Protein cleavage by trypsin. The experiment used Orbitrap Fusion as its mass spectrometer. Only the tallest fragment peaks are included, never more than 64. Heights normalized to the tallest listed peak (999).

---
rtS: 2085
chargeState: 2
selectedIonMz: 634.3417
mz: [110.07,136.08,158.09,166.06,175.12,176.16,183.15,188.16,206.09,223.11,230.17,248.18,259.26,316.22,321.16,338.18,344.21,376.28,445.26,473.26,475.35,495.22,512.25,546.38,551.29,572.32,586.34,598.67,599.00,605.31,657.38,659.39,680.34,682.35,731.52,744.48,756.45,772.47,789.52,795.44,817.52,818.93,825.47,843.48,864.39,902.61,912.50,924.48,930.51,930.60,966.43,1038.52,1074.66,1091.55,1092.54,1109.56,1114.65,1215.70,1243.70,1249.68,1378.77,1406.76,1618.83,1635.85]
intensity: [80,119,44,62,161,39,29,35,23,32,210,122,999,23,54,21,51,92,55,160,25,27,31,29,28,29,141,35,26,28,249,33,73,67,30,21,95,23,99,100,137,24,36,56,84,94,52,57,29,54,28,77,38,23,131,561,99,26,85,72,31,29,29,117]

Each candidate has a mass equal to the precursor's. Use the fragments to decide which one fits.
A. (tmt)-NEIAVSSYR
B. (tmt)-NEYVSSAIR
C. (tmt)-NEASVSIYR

A, that is, (tmt)-NEIAVSSYR. b and y ions matched: 13 for A, 5 for B and 7 for C.

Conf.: 90%
Fragment matches:
Y immonium: 136.08
y1-NH3: 158.09
y1: 175.12
tag ion: 230.17
a1: 316.22
y2-NH3: 321.16
y2: 338.18
b1: 344.21
a2: 445.26
b2: 473.26
y4-NH3: 495.22
y4: 512.25
b3: 586.34
b4: 657.38
y6: 682.35
b5: 756.45
y7: 795.44
b6-H2O: 825.47
b6: 843.48
b7-H2O: 912.50
y8: 924.48
b7: 930.51